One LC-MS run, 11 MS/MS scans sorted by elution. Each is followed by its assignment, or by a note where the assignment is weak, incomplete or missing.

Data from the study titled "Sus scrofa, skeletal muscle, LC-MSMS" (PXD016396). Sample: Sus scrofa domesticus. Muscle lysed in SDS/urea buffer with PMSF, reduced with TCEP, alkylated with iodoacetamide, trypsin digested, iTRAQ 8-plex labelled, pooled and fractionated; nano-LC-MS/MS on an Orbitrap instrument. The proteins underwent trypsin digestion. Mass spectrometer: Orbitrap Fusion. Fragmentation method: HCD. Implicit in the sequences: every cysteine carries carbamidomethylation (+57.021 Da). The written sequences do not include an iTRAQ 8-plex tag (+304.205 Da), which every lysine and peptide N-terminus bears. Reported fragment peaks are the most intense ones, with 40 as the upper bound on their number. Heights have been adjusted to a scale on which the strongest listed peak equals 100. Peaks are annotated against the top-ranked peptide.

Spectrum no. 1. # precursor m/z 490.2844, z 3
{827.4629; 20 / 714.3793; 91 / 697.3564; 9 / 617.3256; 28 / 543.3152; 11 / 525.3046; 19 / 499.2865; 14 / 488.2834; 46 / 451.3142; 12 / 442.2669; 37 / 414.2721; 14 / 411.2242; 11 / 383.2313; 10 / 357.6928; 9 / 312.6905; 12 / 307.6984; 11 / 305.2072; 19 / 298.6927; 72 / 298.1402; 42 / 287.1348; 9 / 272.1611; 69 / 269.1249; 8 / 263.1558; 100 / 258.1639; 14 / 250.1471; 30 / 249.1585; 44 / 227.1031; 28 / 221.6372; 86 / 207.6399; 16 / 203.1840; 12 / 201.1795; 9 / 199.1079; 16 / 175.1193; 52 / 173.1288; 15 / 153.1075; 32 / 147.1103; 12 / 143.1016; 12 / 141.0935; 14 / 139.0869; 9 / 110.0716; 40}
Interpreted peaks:
175.1193	y1
488.2834	y4
617.3256	y5
714.3793	y6
357.6928	y6^2
827.4629	y7
442.2669	b1
221.6372	b1^2
543.3152	b2
272.1611	b2^2
287.1348	y2-17
697.3564	y6-17
525.3046	b2-18
263.1558	b2-18^2
312.6905	b3-18^2
414.2721	a1
199.1079	internal PE-28
227.1031	internal PE
298.1402	internal PEA
411.2242	internal LPEA
110.0716	Imm-H
Best hit: HTVLPEALER
Confidence: high
Explained intensity: 67%
Bond coverage: 7 of 9
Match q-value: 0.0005
Specificity: one end was not made by the enzyme

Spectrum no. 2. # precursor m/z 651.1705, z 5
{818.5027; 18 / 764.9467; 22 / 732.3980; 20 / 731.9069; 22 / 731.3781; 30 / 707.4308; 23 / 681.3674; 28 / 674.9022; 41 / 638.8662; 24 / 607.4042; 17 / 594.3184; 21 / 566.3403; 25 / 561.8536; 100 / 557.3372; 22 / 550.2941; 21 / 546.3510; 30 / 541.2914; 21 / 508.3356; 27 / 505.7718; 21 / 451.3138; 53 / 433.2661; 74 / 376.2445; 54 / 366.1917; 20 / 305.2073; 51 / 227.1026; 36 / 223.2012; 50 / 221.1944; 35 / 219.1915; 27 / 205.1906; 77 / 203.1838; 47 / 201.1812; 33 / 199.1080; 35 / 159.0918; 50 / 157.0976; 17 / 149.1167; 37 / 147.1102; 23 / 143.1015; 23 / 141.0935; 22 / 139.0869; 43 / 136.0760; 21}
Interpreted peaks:
451.3138	y1
566.3403	y2
681.3674	y3
557.3372	y4^2
638.8662	y5^2
731.9069	y6^2
376.2445	b1
433.2661	b2
546.3510	b3
561.8536	b6^2
674.9022	b8^2
764.9467	b10-18^2
199.1080	internal PT
227.1026	internal PE
136.0760	Imm-Y
159.0918	Imm-W
Best hit: AGISGKPEPTIEWYKDDK with an M+1 precursor
Confidence: high
Explained intensity: 47%
Bond coverage: 11 of 17
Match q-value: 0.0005

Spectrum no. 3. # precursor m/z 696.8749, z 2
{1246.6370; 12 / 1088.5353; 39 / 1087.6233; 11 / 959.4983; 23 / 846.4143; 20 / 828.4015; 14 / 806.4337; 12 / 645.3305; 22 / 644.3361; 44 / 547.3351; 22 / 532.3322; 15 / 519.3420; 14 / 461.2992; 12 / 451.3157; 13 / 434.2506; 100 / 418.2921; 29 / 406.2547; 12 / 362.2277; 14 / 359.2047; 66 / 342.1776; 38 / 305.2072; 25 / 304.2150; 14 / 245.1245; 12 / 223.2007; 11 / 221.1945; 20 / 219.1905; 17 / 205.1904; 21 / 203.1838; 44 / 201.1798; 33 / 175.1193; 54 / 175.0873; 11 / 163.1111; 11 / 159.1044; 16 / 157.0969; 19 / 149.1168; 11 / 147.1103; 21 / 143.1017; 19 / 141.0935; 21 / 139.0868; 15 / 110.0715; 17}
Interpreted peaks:
175.1193	y1
359.2047	y3
644.3361	y6
846.4143	y7
959.4983	y8
434.2506	b1
547.3351	b2
806.4337	b4
245.1245	y2-17
342.1776	y3-17
828.4015	y7-18
406.2547	a1
519.3420	a2
157.0969	internal GV
Best hit: EIW[+15.9949]GVEPSR
Confidence: fairly high
Explained intensity: 48%
Bond coverage: 6 of 8
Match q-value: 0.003

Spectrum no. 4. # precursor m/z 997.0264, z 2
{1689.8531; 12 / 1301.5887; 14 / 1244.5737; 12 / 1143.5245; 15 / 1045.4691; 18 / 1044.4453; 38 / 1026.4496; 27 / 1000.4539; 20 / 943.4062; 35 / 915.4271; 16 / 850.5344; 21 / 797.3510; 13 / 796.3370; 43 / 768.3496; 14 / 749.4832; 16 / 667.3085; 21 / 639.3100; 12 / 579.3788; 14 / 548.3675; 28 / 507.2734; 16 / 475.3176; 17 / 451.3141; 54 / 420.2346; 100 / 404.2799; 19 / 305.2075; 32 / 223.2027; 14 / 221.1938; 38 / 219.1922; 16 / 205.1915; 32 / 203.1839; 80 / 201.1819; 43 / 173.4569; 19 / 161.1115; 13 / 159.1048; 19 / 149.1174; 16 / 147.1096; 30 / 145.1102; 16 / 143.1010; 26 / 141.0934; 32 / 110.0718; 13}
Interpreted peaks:
451.3141	y1
579.3788	y2
749.4832	y4
850.5344	y5
420.2346	b1
507.2734	b2
667.3085	b3
796.3370	b4
943.4062	b5
1044.4453	b6
1143.5245	b7
1244.5737	b8
1301.5887	b9
1026.4496	b6-18
639.3100	a3
768.3496	a4
Best hit: DSCEFTVTGLQK
Confidence: high
Explained intensity: 44%
Bond coverage: 11 of 11
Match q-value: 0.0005
Specificity: one end was not made by the enzyme

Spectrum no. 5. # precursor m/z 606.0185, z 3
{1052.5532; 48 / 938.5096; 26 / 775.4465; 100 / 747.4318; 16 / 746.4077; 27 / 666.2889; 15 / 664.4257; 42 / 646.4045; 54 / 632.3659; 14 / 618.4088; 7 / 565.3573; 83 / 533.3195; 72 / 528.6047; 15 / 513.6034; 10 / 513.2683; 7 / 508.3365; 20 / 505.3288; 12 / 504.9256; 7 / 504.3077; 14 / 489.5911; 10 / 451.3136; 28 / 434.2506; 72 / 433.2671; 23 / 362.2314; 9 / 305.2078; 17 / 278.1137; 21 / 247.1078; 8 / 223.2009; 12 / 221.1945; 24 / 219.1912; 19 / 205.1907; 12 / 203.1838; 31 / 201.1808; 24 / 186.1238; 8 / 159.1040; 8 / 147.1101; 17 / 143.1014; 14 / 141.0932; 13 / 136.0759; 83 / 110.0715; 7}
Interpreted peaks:
451.3136	y1
508.3365	y2
565.3573	y3
664.4257	y4
434.2506	b1
533.3195	b2
646.4045	b3
775.4465	b4
938.5096	b5
1052.5532	b6
505.3288	a2
618.4088	a3
278.1137	internal YN
136.0759	Imm-Y
Best hit: EVLEYNVVGGK with an M+1 precursor
Confidence: high
Explained intensity: 64%
Bond coverage: 10 of 10
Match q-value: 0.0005

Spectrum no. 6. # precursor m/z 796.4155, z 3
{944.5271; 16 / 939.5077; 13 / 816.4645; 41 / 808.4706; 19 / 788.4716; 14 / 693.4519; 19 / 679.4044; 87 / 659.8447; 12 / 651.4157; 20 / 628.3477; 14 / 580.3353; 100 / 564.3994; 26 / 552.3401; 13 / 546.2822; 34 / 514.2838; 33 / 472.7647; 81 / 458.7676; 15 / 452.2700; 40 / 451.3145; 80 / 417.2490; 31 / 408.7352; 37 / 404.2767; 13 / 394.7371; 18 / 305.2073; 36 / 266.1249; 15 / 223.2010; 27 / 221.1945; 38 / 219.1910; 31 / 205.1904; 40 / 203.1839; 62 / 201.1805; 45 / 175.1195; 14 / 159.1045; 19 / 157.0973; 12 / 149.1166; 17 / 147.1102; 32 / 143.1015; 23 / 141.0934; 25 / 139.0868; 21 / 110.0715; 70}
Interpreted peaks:
451.3145	y1
564.3994	y2
808.4706	y4
939.5077	y5
580.3353	b2
679.4044	b3
816.4645	b4
408.7352	b4^2
944.5271	b5
472.7647	b5^2
546.2822	b6^2
659.8447	b8^2
552.3401	a2
651.4157	a3
788.4716	a4
266.1249	internal HQ
110.0715	Imm-H
Best hit: FQVHQM[+15.9949]LNEMDELK with an M+1 precursor
Confidence: high
Explained intensity: 52%
Bond coverage: 10 of 13
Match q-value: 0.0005

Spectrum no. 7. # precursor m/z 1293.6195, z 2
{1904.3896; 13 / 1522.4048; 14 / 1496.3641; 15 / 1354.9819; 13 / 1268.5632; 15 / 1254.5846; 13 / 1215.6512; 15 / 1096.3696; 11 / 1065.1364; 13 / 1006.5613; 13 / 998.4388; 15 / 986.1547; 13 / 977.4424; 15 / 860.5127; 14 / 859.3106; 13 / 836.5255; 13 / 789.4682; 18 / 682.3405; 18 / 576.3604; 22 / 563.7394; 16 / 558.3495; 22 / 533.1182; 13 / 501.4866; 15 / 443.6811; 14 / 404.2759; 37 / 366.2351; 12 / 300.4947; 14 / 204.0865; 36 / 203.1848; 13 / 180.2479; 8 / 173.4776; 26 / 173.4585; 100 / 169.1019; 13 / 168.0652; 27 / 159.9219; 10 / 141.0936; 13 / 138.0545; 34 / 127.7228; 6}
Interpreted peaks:
682.3405	y5
1268.5632	y11
404.2759	b1
576.3604	b3
789.4682	b5
860.5127	b6
558.3495	b3-18
Best hit: VTAVNAAGNSEPSEASN[+0.9840]FISCR
Confidence: medium
Other contenders: VTAVNAAGN[+0.9840]SEPSEASNFISCR [very low]; VTAVNAAGNSEPSEASNFISCR with an M+1 precursor [very low]
Deamidation and a 13C precursor both add about 1 Da.

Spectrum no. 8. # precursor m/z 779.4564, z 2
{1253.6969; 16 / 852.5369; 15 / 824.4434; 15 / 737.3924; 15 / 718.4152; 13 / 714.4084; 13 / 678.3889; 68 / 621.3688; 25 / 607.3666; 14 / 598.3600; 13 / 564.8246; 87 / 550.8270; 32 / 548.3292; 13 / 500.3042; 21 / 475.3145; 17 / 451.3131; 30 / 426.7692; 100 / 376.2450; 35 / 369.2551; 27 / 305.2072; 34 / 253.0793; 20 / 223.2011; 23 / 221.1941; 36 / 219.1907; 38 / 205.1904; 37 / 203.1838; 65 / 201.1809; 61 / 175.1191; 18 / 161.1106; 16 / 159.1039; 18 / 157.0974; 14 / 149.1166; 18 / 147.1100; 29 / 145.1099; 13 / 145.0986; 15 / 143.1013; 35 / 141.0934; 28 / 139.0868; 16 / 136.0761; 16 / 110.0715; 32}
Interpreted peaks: none made
Best hit: none found

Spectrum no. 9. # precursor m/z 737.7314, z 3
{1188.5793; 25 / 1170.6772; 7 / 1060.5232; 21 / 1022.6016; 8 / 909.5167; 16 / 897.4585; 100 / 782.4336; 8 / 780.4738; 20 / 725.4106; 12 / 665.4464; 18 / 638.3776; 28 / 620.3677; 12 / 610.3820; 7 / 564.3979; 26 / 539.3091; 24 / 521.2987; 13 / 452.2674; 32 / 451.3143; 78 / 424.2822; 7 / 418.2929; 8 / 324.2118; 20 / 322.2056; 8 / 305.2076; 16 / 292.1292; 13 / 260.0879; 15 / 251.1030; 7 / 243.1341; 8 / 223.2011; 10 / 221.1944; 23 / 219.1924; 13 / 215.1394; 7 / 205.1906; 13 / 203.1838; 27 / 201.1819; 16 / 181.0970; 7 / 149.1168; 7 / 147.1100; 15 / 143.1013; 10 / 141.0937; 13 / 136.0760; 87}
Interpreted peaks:
451.3143	y1
564.3979	y2
665.4464	y3
780.4738	y4
909.5167	y5
1022.6016	y6
539.3091	b2
638.3776	b3
725.4106	b4
782.4336	b5
897.4585	b6
1060.5232	b7
1188.5793	b8
521.2987	b2-18
620.3677	b3-18
424.2822	a1
610.3820	a3
215.1394	internal TL
243.1341	internal LE
260.0879	internal SGD
292.1292	internal YQ
136.0760	Imm-Y
Best hit: FSVSGDYQLEDTLK with an M+1 precursor
Confidence: high
Explained intensity: 69%
Bond coverage: 12 of 13
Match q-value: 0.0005

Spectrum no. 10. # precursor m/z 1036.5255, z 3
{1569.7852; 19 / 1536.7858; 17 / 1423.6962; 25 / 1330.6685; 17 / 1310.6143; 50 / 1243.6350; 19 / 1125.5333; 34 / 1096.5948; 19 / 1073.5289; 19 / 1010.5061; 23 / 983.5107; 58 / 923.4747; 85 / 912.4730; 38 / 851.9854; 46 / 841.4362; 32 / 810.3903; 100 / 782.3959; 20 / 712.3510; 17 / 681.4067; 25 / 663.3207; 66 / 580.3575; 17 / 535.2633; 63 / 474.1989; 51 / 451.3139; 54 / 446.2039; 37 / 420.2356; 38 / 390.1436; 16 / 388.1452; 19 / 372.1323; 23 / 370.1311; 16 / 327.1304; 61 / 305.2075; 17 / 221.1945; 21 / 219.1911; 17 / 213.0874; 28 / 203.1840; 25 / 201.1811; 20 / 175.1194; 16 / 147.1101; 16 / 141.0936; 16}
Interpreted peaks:
451.3139	y1
580.3575	y2
681.4067	y3
841.4362	y4
912.4730	y5
983.5107	y6
1096.5948	y7
1569.7852	y11
420.2356	b1
535.2633	b2
663.3207	b3
810.3903	b4
923.4747	b5
1010.5061	b6
1125.5333	b7
1310.6143	b9
1423.6962	b10
1536.7858	b11
782.3959	a4
213.0874	internal PD
327.1304	internal PDN
388.1452	internal SDGQ
474.1989	internal PDNF
Best hit: DDQFLSDGQLLPDNFIAACTEK with an M+2 precursor
Confidence: high
Explained intensity: 72%
Bond coverage: 17 of 21
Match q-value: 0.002

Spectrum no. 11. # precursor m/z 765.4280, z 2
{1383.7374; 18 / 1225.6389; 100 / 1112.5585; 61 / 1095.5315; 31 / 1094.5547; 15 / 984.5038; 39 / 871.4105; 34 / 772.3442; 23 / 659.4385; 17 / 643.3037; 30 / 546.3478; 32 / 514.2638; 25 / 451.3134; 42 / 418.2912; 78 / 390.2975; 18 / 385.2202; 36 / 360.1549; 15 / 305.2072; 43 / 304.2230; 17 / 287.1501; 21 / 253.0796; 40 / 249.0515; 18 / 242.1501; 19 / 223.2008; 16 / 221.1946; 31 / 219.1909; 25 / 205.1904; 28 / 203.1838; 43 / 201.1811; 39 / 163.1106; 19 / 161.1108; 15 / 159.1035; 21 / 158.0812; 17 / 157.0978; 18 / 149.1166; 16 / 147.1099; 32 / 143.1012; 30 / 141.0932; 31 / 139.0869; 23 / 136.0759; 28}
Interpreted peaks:
385.2202	y3
514.2638	y4
643.3037	y5
772.3442	y6
871.4105	y7
984.5038	y8
1112.5585	y9
418.2912	b1
546.3478	b2
659.4385	b3
1094.5547	y9-18
1095.5315	y9-17
390.2975	a1
Best hit: IQLVEEELD[-18.0106]R
Confidence: medium
Other contenders: IQLVEEE[-18.0106]LDR [very low]
The peaks do not settle the modification site.